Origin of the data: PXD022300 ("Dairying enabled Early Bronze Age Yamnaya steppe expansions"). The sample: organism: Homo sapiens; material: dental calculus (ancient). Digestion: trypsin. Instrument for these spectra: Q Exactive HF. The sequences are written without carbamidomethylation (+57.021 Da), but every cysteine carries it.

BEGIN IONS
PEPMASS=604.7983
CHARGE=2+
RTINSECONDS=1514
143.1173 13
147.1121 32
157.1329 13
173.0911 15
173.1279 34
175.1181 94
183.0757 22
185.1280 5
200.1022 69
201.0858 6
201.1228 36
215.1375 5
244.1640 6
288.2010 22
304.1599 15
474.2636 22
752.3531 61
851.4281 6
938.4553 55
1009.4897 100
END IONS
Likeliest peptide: AQASVYDVAQ(+0.98)R [98%]
Mass error: -1.0 ppm
Share of listed intensity explained: 74%
Bonds covered: 7 of 10
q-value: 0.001
Measured neutral mass: 1207.582 Da
Order not fixed by the main ion series: A1-Q2, Y6-D7, V8-A9
Matched peaks: 173.0911 (internal AQ(+0.98)-28); 175.1181 (y1); 183.0757 (b2-17); 200.1022 (b2); 201.0858 (internal AQ(+0.98)); 304.1599 (y2); 474.2636 (y4); 752.3531 (y6); 851.4281 (y7); 938.4553 (y8); 1009.4897 (y9)